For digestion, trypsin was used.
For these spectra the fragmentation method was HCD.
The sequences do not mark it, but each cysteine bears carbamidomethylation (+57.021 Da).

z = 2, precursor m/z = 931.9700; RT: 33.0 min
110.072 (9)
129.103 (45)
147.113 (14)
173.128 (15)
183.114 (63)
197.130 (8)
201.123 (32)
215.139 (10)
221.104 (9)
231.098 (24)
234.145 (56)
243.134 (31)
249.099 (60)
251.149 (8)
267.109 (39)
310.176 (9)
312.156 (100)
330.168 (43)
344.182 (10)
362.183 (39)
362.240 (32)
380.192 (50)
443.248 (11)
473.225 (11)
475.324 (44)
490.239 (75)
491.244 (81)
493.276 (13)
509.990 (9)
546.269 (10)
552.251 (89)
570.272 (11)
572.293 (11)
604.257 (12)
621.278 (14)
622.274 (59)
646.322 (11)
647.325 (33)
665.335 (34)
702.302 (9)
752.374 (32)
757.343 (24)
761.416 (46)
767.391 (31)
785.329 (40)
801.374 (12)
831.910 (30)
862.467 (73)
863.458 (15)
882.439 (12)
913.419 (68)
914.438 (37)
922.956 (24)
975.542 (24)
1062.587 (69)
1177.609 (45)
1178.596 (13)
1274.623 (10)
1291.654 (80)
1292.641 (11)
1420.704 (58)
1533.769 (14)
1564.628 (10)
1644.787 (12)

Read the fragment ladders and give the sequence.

Precursor m/z 931.9700 at 2+ works out to 1861.925 Da neutral mass.

The y ions, taken from the C-terminus, build up from water plus a proton (19.018):
y1 147.113: +128.095 = K
y2 234.145: +87.032 = S
y3 362.240: +128.095 = K
y4 475.324: +113.084 = L/I
y ion 761.416: +286.092 = an unassigned stretch
y ion 862.467: +101.051 = T
y ion 975.542: +113.075 = L/I
y ion 1062.587: +87.045 = S
y ion 1177.609: +115.022 = D
y ion 1291.654: +114.045 = N
y ion 1420.704: +129.050 = E
y ion 1533.769: +113.065 = L/I
What is left from the last y ion to MH+: 329.16 = an unassigned stretch

b series, read from the N-terminus, beginning at a proton (1.007):
b2 201.123: +200.116 = a gap consistent with L/I + S, or T + V
b3 330.168: +129.045 = E
b4 443.248: +113.080 = L/I
b5 572.293: +129.045 = E
b7 801.374: +229.081 = a gap consistent with D + N

Partial sequence: (200.116 Da)ELENDSLT(286.092 Da)LKSK. L is written for L/I.

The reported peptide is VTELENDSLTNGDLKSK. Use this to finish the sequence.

Gap 200.116 -> VT (200.116)
Gap 286.092 -> NGD (286.091)
Peptide mass: 1861.927 Da (calculated).

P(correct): 99%
Interpreted peaks: 147.11 y1, 234.15 y2, 362.24 y3, 475.32 y4, 761.42 y7, 862.47 y8, 975.54 y9, 1062.59 y10, 1177.61 y11, 1291.65 y12, 646.32 y12++, 1420.70 y13, 1533.77 y14, 767.39 y14++, 831.91 y15++, 882.44 y16++, 201.12 b2, 330.17 b3, 443.25 b4, 572.29 b5, 801.37 b7, 129.10 y1-H2O, 1274.62 y12-NH3, 1644.79 y15-H2O, 183.11 b2-H2O, 312.16 b3-H2O, 173.13 a2, 922.96 precursor-H2O++, 197.13 int(LT-H2O), 215.14 int(LT), 231.10 int(TE), 243.13 int(EL), 344.18 int(TEL), 473.23 int(TELE)